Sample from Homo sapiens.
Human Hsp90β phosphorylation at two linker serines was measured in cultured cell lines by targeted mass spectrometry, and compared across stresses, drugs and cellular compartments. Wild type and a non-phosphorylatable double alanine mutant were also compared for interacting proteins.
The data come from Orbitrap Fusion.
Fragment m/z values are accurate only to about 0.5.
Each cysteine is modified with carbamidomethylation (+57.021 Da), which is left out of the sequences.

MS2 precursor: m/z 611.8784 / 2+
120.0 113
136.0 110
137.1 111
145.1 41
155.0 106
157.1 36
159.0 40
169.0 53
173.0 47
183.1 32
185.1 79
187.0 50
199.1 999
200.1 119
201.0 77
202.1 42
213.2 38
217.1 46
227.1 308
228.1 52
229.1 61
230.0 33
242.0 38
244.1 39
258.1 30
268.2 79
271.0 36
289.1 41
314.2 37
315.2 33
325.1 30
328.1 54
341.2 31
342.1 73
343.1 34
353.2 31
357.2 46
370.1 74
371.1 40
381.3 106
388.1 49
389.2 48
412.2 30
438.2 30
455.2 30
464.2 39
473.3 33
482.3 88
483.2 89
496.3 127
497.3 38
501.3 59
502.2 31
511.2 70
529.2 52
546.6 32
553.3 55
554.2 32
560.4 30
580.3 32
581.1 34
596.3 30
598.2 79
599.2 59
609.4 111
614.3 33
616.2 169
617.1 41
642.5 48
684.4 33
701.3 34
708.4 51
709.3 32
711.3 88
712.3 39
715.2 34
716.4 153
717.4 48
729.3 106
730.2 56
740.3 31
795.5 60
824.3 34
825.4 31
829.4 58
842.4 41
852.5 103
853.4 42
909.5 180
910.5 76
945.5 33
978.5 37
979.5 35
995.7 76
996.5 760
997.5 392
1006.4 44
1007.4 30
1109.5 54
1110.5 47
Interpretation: LLSGGSVLDIIK(+8)
P(correct): 99%
Other candidates: none found
Molecular formula: C49[13C]6H99N11[15N]2O17 | Precursor error: -0.1 ppm | Matched intensity: 49% | Bonds covered: 11 of 11 | Taxon: Homo sapiens | Precursor neutral mass: 1221.742 Da | Order not fixed by the main ion series: none
Marked peaks:
199.1  a2
996.5  y10
997.5  y10 M+1
227.1  b2
909.5  y9
496.3  y4
609.4  y5
137.1  y1-H2O
381.3  y3
155.0  y1
852.5  y8
268.2  y2
910.5  y9 M+1
795.5  y7
1109.5  y11
708.4  y6
1110.5  y11 M+1
853.4  y8 M+1
842.4  b9
314.2  b3
614.3  b7
353.2  b4-H2O
596.3  b7-H2O